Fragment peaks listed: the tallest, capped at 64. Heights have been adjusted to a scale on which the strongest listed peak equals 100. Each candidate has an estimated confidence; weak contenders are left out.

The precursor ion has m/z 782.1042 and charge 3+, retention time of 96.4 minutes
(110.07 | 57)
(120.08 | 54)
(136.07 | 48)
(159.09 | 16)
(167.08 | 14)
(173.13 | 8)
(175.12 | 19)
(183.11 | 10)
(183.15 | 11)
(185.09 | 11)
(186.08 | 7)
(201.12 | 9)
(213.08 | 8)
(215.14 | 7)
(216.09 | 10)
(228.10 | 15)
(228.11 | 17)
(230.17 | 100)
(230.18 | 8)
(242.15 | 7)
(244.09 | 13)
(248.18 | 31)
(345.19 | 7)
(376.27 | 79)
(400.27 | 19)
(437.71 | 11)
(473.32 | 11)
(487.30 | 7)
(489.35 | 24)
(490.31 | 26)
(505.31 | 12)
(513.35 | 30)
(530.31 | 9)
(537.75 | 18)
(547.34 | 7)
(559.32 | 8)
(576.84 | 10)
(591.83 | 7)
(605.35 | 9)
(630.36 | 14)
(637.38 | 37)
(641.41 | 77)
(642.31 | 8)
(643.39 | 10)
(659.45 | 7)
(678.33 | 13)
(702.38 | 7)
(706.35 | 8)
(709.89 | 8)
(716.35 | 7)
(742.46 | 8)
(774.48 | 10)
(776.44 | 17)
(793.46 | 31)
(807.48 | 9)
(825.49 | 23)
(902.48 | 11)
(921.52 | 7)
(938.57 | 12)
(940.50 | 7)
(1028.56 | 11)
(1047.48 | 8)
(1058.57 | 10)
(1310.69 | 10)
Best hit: (tmt)-AVLQPSINEEIQGVFNK(tmt) (0.99)
Error: -12.6 ppm
Matched intensity: 45%
Bonds covered: 11 of 16
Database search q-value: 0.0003
Ions assigned: 120.08: F immonium; 230.17: whole tag; 376.27: y(1)+; 400.27: b(2)+; 490.31: y(2)+; 513.35: b(3)+; 637.38: y(3)+; 641.41: b(4)+; 793.46: y(5)+; 807.48: b(6)-H2O+; 825.49: b(6)+; 921.52: y(6)+; 938.57: b(7)+; 1310.69: b(10)+

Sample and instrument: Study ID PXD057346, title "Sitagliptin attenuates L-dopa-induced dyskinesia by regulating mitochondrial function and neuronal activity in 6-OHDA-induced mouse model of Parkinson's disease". The sample analysed here came from Mus musculus. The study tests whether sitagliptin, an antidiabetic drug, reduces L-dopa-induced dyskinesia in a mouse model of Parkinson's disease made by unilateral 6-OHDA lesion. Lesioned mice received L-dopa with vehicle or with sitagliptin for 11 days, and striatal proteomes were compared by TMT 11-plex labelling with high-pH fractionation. The digesting enzyme was trypsin. How were the spectra acquired? On Orbitrap Exploris 240, using HCD.